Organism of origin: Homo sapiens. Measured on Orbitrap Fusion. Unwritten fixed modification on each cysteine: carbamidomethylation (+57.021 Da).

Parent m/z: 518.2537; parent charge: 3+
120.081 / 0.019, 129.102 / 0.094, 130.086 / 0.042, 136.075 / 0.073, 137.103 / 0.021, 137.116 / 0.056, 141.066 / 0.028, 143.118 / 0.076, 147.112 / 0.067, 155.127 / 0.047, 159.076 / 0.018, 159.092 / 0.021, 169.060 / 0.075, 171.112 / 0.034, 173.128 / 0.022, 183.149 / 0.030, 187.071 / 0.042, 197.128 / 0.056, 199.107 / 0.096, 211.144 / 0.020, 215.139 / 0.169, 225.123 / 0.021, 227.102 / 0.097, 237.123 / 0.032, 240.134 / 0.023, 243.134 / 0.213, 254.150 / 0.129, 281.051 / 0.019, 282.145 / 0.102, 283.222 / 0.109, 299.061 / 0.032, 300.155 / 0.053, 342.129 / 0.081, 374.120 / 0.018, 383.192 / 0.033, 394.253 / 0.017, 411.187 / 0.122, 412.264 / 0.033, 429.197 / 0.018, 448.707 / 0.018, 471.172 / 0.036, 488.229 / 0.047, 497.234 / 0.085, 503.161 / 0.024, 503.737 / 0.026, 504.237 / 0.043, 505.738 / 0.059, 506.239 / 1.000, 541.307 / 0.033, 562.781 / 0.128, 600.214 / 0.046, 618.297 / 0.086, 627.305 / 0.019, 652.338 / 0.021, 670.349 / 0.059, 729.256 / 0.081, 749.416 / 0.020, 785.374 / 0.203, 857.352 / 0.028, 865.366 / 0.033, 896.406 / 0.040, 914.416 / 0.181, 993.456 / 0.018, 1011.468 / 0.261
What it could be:
1) EGLELPEDEEEK(+8.01)K (very strong)
Modifications: a heavy SILAC label on K12 | Formula: C59[13C]6H105N13[15N]2O28 | Calculated mass: 1551.7395 Da | Mass error: -0.2 ppm | Matched intensity: 82% | Cleavages seen: 11 of 12
Ions assigned: y8(2+) 506.239; y8 1011.468; internal LE 243.134; y6 785.374; y7 914.416; internal LE-28 215.139; y9(2+) 562.781; b4-18 411.187; y2 283.222; b3-18 282.145; internal PE 227.102; internal PE-28 199.107; y1-18 129.102; y10-18(2+) 618.297; y8-18(2+) 497.234; internal PED 342.129; internal PEDEEE 729.256; internal GL-28 143.118; b2-18 169.060; y1 147.112; y5 670.349; b3 300.155; internal PEDEE 600.214; y1-17 130.086; b2 187.071; y7-18 896.406; internal PEDE 471.172; internal GL 171.112; y4 541.307; y3 412.264; internal LP-28 183.149; internal EDEE 503.161; internal LE-18 225.123; y5-18 652.338; internal LP 211.144; y10(2+) 627.305; y7-18(2+) 448.707; b4 429.197; a2 159.076; y8-18 993.456; internal EDE 374.120; y3-18 394.253